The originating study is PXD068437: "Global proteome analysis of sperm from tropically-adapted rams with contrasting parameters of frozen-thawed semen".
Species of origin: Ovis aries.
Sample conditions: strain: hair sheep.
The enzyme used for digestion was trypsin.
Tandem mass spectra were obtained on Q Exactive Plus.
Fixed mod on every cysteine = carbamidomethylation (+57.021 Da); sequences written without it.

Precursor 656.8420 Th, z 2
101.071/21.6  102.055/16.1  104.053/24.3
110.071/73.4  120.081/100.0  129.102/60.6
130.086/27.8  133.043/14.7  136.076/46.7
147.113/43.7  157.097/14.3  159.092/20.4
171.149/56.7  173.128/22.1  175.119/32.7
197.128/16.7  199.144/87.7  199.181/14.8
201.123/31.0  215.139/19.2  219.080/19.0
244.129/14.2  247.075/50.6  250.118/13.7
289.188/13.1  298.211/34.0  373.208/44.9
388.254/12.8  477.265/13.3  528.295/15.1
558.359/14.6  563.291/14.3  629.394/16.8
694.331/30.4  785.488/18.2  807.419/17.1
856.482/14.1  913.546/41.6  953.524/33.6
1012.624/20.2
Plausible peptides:
1) MDLPSLQHMIK | 99%
Modified residues: none; Monoisotopic mass: 1311.6679 Da; Explained intensity: 36%; Precursor neutral mass: 1311.669 Da; Stretches of unproven order: M1-D2, P4-Q7, H8-I10
Fragment annotation: Imm-H (110.07), y1-H2O+ (129.10), b2+ (247.08), y1+ (147.11), y8+ (953.52), int. PSLQHM (694.33), y1-NH3+ (130.09), Imm-M (104.05), Imm-Q (101.07), a2+ (219.08), y4+ (528.30), int. PSLQH (563.29), y8++ (477.27)
Likely interfering peptide: VVVVGAGVAGLVAAK (2+, m/z 655.41): b2+ (199.14), y3+ (289.19), b3+ (298.21), y4+ (388.25), y6+ (558.36), y7+ (629.39), y9+ (785.49), y11+ (913.55)